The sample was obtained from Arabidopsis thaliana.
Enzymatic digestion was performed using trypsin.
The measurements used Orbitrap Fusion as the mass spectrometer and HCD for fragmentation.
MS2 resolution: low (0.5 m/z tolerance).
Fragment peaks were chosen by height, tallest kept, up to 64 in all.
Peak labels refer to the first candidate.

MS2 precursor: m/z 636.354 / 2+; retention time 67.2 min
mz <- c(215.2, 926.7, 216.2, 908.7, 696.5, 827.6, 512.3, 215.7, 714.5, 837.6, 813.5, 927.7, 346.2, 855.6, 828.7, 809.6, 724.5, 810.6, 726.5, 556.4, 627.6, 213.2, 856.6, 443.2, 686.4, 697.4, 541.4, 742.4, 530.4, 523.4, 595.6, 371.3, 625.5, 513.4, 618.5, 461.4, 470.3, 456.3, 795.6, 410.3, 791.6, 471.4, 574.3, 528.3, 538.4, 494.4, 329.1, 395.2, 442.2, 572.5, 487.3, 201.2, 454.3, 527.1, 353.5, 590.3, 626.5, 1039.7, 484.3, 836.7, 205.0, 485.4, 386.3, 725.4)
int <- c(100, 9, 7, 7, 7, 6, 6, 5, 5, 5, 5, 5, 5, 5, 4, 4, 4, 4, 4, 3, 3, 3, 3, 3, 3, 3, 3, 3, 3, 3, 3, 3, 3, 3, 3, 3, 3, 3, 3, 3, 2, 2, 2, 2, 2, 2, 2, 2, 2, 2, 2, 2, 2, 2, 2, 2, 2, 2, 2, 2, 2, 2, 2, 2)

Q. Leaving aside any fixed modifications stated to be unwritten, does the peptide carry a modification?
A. Negative.

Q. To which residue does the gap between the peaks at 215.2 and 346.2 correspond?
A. gap=131.0; residue=methionine (M); residue mass=131.0

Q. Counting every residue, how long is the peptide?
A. Residues: 14.

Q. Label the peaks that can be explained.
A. 215.2: y2 +PV; 346.2: y3 +M; 530.4: y5 +LA; 213.2: b2 +LV; 371.3: b4 +TG; 484.3: b5 +L; 541.4: b6 +G; 742.4: b9 +GSG; 855.6: b10 +L; 926.7: b11 +A; 512.3: y5-H2O; 523.4: b6-H2O; 456.3: a5; 856.6: b10 M+1; 927.7: b11 M+1

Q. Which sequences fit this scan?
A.
  LVTGLGGSGLAMPV: 0.99

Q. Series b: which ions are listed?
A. b2, b4, b5, b6, b9, b10 and b11.

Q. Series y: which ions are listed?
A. y2, y3 and y5.

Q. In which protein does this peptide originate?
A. Probable ribose-5-phosphate isomerase 3, chloroplastic (RPI3, Q9S726), residues 168 to 181; the same sequence is also encoded elsewhere (other genes: 1).

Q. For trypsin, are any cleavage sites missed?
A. Missed cleavages: none.